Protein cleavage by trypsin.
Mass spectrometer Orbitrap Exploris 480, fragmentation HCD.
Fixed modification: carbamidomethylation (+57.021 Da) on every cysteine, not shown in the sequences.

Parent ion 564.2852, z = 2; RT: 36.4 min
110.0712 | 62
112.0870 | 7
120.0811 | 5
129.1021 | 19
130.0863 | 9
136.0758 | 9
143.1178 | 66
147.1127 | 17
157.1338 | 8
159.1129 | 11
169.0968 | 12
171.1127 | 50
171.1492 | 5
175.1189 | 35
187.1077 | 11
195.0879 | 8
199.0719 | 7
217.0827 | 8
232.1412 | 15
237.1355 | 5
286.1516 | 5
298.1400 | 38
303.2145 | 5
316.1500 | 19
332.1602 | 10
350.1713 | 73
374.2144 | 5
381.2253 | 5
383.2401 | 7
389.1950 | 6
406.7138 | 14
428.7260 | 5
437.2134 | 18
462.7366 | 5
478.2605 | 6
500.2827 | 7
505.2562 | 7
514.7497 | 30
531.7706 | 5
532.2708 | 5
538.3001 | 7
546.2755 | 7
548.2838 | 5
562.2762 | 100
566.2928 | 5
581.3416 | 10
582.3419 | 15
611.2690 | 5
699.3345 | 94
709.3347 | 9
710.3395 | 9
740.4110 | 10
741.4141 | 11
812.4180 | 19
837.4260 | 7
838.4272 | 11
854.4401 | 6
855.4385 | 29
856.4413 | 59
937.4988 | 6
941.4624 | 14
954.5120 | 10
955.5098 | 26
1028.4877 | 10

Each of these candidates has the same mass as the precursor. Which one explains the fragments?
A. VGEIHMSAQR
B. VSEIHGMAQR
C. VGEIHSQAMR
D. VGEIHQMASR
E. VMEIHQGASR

B (VSEIHGMAQR). Matched b and y ions by option: 4 for A, 14 for B, 4 for C, 3 for D and 3 for E.

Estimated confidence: very strong
Matched peaks:
  562.28 y5
  699.33 y6
  350.17 y6^2
  110.07 imm H
  298.14 b3-H2O
  175.12 y1
  514.75 y9^2
  316.15 b3
  812.42 y7
  437.21 int(EIHG)
  941.46 y8
  406.71 y7^2
  169.10 b2-H2O
  187.11 b2
  159.11 a2
  1028.49 y9
  195.09 int(HG)
  217.08 int(SE)
  538.30 a5
  505.26 y4
  199.07 int(SE-H2O)
  112.09 imm R-NH3
  566.29 b5
  374.21 y3
  286.15 y2-NH3
  548.28 b5-H2O